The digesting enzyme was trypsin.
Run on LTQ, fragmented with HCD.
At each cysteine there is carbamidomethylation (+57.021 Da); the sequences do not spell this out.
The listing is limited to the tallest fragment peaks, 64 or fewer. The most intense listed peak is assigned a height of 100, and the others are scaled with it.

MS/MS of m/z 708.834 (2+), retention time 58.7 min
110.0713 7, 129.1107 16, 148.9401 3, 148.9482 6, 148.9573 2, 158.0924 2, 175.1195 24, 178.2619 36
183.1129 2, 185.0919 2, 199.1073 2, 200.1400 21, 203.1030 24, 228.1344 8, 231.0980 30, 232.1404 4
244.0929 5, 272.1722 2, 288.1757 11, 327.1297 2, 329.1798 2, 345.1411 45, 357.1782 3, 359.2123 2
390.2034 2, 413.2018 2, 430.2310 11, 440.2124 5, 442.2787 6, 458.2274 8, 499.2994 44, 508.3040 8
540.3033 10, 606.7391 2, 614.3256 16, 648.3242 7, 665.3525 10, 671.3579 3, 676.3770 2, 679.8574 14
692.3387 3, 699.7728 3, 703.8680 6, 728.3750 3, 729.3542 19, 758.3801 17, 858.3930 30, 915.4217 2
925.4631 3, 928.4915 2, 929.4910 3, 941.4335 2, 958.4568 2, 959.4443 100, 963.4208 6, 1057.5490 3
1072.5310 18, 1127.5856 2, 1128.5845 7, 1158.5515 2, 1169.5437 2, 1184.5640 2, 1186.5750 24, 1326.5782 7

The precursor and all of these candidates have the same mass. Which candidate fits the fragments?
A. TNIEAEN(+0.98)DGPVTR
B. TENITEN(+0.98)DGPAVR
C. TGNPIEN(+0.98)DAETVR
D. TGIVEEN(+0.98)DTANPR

Option B, TENITEN(+0.98)DGPAVR. Match counts for b and y ions: 4 for A, 12 for B, 1 for C and 2 for D.

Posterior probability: 0.99
Labelled peaks:
- y1-NH3, 158.0924
- y1, 175.1195
- int(NI-CO), 200.1400
- a2, 203.1030
- int(NI), 228.1344
- b2, 231.0980
- int(EN), 244.0929
- b3-H2O, 327.1297
- int(NIT), 329.1798
- b3, 345.1411
- int(ENI), 357.1782
- a4, 430.2310
- b4-H2O, 440.2124
- y4, 442.2787
- b4, 458.2274
- y5, 499.2994
- y6, 614.3256
- y7, 729.3542
- y8, 858.3930
- y9-H2O, 941.4335
- y9, 959.4443
- y10, 1072.5310
- y11-NH3, 1169.5437
- y11, 1186.5750